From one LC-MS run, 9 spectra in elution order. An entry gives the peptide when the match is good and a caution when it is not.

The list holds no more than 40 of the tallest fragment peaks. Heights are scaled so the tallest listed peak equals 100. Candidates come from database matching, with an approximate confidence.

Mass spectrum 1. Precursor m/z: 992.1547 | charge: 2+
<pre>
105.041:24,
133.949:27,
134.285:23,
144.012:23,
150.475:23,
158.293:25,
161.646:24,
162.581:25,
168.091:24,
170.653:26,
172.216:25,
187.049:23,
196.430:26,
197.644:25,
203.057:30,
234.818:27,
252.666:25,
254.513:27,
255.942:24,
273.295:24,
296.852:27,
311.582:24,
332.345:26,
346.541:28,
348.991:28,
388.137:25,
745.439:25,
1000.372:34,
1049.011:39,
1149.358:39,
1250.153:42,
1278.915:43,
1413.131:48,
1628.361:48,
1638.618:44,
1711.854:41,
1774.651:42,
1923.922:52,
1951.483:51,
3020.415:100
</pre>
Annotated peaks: no ion series assigned
Interpretation: unidentified

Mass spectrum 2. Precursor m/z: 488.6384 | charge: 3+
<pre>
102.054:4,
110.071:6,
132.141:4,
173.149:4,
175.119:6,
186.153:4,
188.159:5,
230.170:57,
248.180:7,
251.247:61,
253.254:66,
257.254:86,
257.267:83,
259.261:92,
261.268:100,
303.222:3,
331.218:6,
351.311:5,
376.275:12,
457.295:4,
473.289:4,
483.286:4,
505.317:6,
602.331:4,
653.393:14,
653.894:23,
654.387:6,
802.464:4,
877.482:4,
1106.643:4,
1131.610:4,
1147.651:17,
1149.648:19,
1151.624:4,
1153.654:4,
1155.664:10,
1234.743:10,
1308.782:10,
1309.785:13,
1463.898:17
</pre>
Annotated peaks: 376.275 (y1 +K[TMT6plex]) | 505.317 (y2 +E) | 331.218 (b1 +[TMT6plex]-T) | 473.289 (b3 +AA) | 602.331 (b4 +E) | 303.222 (a1) | 1463.898 (precursor) | 102.054 (imm. E) | 230.170 (whole tag)
Interpretation: [TMT6plex]-TAAEK[TMT6plex]EK[TMT6plex] (0.85); other (0.15)
Backbone bonds with an ion: 5 of 6

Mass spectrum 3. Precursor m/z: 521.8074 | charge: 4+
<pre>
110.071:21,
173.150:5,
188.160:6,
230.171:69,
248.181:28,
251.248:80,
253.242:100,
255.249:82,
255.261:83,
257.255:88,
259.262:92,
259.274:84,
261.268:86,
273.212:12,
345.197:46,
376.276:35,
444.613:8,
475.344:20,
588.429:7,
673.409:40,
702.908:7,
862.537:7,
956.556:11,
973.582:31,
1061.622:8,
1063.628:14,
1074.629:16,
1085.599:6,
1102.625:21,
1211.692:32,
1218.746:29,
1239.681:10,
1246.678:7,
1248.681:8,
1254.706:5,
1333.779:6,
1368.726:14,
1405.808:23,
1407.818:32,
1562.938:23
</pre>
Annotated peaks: 376.276 (y1 +K[TMT6plex]) | 475.344 (y2 +V) | 588.429 (y3 +L) | 973.582 (b4) | 1102.625 (b5 +E) | 1239.681 (b6 +H) | 1368.726 (b7 +E) | 956.556 (b4-17) | 1085.599 (b5-17) | 1074.629 (a5) | 1211.692 (a6) | 110.071 (imm. H) | 230.171 (whole tag)
Interpretation: [TMT6plex]-K[TMT6plex]RDDEHEQLVK[TMT6plex] (0.90)
Backbone bonds with an ion: 7 of 10

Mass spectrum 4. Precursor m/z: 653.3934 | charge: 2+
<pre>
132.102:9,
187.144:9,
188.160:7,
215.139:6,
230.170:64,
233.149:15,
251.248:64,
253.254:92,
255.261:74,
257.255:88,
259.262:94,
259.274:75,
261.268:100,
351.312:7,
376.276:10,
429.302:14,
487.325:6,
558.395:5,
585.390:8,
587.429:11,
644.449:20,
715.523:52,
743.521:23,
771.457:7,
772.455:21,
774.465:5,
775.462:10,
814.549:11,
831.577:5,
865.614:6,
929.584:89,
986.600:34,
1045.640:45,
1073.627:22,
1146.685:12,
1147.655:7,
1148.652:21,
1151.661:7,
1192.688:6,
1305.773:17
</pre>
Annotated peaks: 132.102 (y1 +I) | 233.149 (y2 +T) | 587.429 (b1 +[TMT6plex]-K[TMT6plex]) | 644.449 (b2 +G) | 743.521 (b3 +V) | 814.549 (b4 +A) | 929.584 (b5 +D) | 986.600 (b6 +G) | 1073.627 (b7 +S) | 215.139 (y2-18) | 715.523 (a3) | 1045.640 (a7) | 1305.773 (precursor) | 230.170 (whole tag)
Interpretation: [TMT6plex]-K[TMT6plex]GVADGSTI (0.98)
Backbone bonds with an ion: 8 of 8

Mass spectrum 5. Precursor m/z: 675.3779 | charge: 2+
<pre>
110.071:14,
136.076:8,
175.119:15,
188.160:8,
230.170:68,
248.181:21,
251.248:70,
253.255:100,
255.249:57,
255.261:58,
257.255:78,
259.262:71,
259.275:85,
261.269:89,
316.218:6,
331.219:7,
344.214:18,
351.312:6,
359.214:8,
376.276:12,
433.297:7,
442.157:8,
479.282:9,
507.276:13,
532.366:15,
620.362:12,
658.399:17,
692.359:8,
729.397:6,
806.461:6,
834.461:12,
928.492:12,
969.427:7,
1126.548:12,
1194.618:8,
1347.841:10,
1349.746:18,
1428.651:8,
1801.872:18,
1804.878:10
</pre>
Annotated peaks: 175.119 (y1 +R) | 692.359 (y6) | 331.219 (b1 +[TMT6plex]-T) | 658.399 (b4 +VLD) | 1349.746 (precursor) | 230.170 (whole tag)
Interpretation: [TMT6plex]-TVLDLTTSDR (0.65); other (0.35)

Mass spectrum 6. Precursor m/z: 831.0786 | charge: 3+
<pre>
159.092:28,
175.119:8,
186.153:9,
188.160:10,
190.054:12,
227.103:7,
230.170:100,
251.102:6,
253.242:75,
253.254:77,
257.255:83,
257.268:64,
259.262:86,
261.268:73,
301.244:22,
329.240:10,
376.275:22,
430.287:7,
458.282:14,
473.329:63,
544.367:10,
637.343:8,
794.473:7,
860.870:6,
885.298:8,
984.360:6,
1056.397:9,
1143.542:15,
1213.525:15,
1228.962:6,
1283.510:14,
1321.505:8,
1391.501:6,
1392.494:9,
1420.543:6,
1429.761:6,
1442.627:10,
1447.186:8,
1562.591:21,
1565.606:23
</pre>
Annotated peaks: no ion series assigned
Interpretation: unidentified

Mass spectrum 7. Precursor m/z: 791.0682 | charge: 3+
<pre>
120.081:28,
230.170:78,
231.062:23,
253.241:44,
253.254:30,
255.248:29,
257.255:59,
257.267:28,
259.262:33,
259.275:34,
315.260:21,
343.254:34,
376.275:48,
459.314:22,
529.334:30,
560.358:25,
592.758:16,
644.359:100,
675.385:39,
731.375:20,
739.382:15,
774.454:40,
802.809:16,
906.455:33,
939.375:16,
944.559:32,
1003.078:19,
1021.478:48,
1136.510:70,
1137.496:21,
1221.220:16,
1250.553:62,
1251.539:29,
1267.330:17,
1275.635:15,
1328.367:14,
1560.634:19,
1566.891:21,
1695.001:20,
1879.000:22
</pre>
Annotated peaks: 376.275 (y1 +K[TMT6plex]) | 739.382 (y4 +DTM[Oxidation]) | 343.254 (b1 +[TMT6plex]-I) | 529.334 (b2 +W) | 644.359 (b3 +D) | 906.455 (b5 +FD) | 1021.478 (b6 +D) | 1136.510 (b7 +D) | 1250.553 (b8 +N) | 459.314 (y2-64) | 560.358 (y3-64) | 675.385 (y4-64) | 774.454 (y5-64) | 944.559 (y7-64) | 315.260 (a1) | 120.081 (imm. F) | 230.170 (whole tag)
Interpretation: [TMT6plex]-IWDFDDDNIGIVDTM[Oxidation]K[TMT6plex] (0.98)
Backbone bonds with an ion: 9 of 15

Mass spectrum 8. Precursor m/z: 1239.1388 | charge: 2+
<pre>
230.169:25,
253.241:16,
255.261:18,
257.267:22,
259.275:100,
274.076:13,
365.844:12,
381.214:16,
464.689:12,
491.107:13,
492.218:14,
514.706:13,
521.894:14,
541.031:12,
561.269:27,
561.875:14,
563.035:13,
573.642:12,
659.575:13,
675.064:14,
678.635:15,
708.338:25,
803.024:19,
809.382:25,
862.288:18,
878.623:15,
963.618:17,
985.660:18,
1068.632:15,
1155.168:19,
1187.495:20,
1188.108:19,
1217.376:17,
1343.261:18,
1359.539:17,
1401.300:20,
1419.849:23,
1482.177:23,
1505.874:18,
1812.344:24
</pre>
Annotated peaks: no ion series assigned
Interpretation: no peptide assigned

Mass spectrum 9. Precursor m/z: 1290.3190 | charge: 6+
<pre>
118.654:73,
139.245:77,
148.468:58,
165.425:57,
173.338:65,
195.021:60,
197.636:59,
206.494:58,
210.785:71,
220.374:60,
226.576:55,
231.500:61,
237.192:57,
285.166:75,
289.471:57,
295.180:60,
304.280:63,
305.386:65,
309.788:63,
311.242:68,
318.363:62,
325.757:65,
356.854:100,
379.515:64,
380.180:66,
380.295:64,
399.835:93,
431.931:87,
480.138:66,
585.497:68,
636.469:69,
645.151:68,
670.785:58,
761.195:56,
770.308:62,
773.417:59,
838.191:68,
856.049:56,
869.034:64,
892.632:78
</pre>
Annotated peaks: no ion series assigned
Interpretation: not identified

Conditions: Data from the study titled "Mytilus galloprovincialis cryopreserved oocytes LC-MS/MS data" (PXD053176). The sample was taken from Mytilus galloprovincialis. The sample: material: oocytes; multiplexed conditions: seawater control, DMSO 1.5 M, ethylene glycol 1.5 M, each cryoprotectant with flash freezing or monitored slow freezing; fraction: 4. Proteins were subjected to digestion with trypsin. Instrument | LTQ Orbitrap Elite.